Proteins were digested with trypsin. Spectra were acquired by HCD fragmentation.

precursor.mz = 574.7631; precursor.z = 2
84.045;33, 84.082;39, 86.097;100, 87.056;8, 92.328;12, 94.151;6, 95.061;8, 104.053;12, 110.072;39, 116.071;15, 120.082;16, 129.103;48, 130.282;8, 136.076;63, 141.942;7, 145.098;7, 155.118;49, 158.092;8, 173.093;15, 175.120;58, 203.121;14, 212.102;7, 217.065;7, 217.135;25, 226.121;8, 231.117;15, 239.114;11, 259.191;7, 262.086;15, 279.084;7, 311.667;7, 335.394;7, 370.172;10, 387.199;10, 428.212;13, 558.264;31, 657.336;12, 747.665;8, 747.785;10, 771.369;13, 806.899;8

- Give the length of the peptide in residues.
  10 residues long.

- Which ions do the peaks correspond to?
  - 87.056: imm. N
- 104.053: imm. M
- 158.092: y1-NH3
- 175.120: y1
- 203.121: a2
- 231.117: b2
- 370.172: y3-NH3
- 387.199: y3
- 558.264: y5
- 657.336: y6
- 771.369: y7

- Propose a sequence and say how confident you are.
  1. VMM[+15.9949]NVGNPDR (firm, 99%)